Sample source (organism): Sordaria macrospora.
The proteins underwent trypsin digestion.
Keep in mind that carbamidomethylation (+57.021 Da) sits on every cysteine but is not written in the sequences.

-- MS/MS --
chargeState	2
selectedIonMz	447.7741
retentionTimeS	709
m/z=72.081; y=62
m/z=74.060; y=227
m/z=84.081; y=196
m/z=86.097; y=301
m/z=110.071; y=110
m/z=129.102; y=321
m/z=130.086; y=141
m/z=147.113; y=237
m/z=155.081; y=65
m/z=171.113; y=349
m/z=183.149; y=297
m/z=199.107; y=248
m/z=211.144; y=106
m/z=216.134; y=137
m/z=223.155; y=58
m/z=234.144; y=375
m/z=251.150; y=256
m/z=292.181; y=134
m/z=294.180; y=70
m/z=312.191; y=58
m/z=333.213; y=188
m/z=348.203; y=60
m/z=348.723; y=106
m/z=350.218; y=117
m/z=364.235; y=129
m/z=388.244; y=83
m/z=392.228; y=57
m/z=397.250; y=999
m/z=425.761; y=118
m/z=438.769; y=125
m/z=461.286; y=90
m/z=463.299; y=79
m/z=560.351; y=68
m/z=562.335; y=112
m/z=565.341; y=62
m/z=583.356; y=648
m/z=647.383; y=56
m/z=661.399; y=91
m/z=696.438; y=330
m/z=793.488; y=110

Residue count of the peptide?
Number of residues: 8.

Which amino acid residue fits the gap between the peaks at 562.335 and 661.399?
The match is valine (V): gap 99.064, residue mass 99.068.

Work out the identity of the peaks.
147.113 y1 | 234.144 y2 | 333.213 y3 | 583.356 y5 | 292.181 y5²⁺ | 696.438 y6 | 348.723 y6²⁺ | 793.488 y7 | 397.250 y7²⁺ | 199.107 b2 | 312.191 b3 | 562.335 b5 | 661.399 b6 | 129.102 y1-H2O | 130.086 y1-NH3 | 216.134 y2-H2O | 565.341 y5-H2O | 388.244 y7-H2O²⁺ | 294.180 b3-H2O | 74.060 a1 | 171.113 a2 | 438.769 prec-H2O²⁺ | 183.149 internal PI-CO | 211.144 internal PI | 223.155 internal IH-CO | 251.150 internal IH | 348.203 internal PIH | 350.218 internal HLV | 364.235 internal IHL | 461.286 internal PIHL | 463.299 internal IHLV | 560.351 internal PIHLV | 647.383 internal PIHLVS | 72.081 Imm-V | 84.081 Imm-K-NH3 | 86.097 Imm-L/I | 110.071 Imm-H

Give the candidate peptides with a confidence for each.
TPIHLVSK, probability 0.99

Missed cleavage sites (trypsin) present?
None were missed.

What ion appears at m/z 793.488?
m/z 793.488 is identified as y7, representing the last 7 residues (PIHLVSK), charge 1+.

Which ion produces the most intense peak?
The annotation at m/z 397.250 is y7²⁺, which stands for the last 7 residues (PIHLVSK), charge 2+.